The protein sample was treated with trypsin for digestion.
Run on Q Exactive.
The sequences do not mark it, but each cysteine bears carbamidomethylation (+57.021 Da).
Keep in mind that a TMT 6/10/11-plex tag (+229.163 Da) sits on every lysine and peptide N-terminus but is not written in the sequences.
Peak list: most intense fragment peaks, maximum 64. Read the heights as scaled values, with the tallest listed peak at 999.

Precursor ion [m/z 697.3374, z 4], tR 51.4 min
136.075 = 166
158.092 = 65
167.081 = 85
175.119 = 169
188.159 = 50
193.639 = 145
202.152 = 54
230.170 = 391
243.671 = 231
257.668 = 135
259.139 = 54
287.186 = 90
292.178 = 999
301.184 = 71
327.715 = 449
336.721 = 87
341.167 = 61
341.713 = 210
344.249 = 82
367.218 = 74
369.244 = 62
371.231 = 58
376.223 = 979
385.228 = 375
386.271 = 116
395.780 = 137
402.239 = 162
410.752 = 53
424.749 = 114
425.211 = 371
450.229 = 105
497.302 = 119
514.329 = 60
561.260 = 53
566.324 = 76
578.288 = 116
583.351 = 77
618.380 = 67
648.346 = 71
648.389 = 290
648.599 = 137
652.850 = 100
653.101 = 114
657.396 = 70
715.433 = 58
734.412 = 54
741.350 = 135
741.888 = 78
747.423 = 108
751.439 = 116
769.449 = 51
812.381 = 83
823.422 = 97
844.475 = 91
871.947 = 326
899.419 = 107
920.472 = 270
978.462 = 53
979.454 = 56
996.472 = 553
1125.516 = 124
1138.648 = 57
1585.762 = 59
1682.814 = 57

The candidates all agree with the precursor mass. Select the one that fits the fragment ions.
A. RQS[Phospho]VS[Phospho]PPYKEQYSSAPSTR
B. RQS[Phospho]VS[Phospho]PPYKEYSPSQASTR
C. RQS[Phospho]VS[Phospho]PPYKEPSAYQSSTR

Answer C: RQS[Phospho]VS[Phospho]PPYKEPSAYQSSTR. Matched b and y ions by option: 12 for A, 12 for B and 17 for C.

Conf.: 0.99
Assignments:
- 292.18: b3-H3PO4++
- 996.47: y9
- 230.17: tag ion
- 425.21: b5-H3PO4++
- 871.95: y13++
- 920.47: y14++
- 341.71: b4-H3PO4++
- 175.12: y1
- 136.08: immonium Y
- 193.64: b1++
- 257.67: b2++
- 741.35: y6
- 1125.52: y10
- 497.30: b2-NH3
- 386.27: b1
- 578.29: y5
- 747.42: int(PYKE)
- 899.42: y8
- 450.23: y4
- 823.42: y12++
- 844.48: int(PPYKE)
- 812.38: y7
- 741.89: y11++
- 583.35: b3-H3PO4
- 618.38: int(PYK)
- 158.09: y1-NH3
- 341.17: b3++
- 514.33: b2
- 715.43: int(PPYK)
- 979.45: y9-NH3
- 259.14: y2-NH3
- 561.26: y5-NH3
- 978.46: y9-H2O